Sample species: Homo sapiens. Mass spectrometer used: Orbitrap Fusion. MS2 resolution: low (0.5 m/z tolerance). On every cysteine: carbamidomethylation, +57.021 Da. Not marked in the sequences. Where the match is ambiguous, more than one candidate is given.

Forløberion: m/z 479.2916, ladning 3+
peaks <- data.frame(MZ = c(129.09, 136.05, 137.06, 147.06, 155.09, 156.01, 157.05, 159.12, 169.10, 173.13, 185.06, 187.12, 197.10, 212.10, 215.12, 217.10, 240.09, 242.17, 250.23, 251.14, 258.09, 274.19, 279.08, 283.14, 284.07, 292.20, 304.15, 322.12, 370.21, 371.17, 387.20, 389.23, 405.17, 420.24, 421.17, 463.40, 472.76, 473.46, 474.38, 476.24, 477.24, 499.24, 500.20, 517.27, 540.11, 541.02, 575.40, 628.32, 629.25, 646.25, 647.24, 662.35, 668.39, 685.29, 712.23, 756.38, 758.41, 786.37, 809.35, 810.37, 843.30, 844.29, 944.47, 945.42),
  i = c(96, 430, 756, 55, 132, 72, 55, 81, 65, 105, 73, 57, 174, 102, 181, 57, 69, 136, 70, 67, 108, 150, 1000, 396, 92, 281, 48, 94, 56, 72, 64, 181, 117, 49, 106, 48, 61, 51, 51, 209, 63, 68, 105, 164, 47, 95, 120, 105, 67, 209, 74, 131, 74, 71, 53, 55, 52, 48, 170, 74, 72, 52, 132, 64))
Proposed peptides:
  ELLK(+8.01)PNASVALHK(+8.01)	99%
Chemical formula: C52[13C]12H110N14[15N]4O18
Precursor mass error: +0.0 ppm
Matched intensity: 37%
From protein: 26S proteasome regulatory subunit 6B (PSMC4, P43686)
Protein positions: 122-134
Taxon: Homo sapiens
Measured neutral mass: 1434.853 Da
Fragment assignments:
137.06 y1-18
283.14 y8^3+
292.20 y2
476.24 y4
215.12 a2
274.19 y2-18
944.47 y9
155.09 y1
662.35 y6
575.40 y5
405.17 y3
541.02 y10^2+
387.20 y3-18
945.42 y9 iso1
477.24 y4 iso1
472.76 y9^2+
756.38 b7-18